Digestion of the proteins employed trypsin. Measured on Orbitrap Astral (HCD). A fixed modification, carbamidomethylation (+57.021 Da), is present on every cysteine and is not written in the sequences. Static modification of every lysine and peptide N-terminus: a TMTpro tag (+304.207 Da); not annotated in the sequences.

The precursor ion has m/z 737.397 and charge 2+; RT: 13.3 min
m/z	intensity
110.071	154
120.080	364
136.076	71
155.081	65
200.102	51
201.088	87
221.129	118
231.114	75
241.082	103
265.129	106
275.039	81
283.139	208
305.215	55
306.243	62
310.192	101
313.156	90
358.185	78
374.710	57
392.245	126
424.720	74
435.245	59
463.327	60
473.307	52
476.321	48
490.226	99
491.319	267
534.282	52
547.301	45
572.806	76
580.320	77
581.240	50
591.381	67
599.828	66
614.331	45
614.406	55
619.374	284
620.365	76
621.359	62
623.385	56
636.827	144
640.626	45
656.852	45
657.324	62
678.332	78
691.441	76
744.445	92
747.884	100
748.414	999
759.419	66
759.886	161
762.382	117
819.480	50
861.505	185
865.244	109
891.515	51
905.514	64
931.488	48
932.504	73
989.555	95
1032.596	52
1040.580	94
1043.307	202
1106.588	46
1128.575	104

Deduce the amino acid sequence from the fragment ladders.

The neutral mass is 1472.779 Da for the 2+ precursor at m/z 737.397.

Series: b; read from: N-terminus; start: a proton (1.007):
b1 392.245: +391.238 = S with the terminal +304.21
b2 491.319: +99.074 = V
b3 619.374: +128.055 = Q
b4 748.414: +129.040 = E
b5 861.505: +113.091 = L/I
b6 989.555: +128.050 = Q
Beyond the last b ion, up to the whole peptide (MH+, less water): 466.22 = a gap that this step does not resolve

Reading, N- to C-terminus: SVQELQ(466.22 Da) (unresolved stretches are given as masses). L is written for L/I.

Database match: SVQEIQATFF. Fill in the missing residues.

ATFF accounts for the 466.22 gap (calc. 466.222).
Calculated mass 1472.784 Da; observed 1472.779 Da.

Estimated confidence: near certain, 99%
Assigned peaks:
- F immonium, 120.080
- whole tag, 305.215
- y2+, 313.156
- b1+, 392.245
- a2+, 463.327
- b2-H2O+, 473.307
- b2+, 491.319
- a3+, 591.381
- b3+, 619.374
- b4+, 748.414
- b5+, 861.505
- b6+, 989.555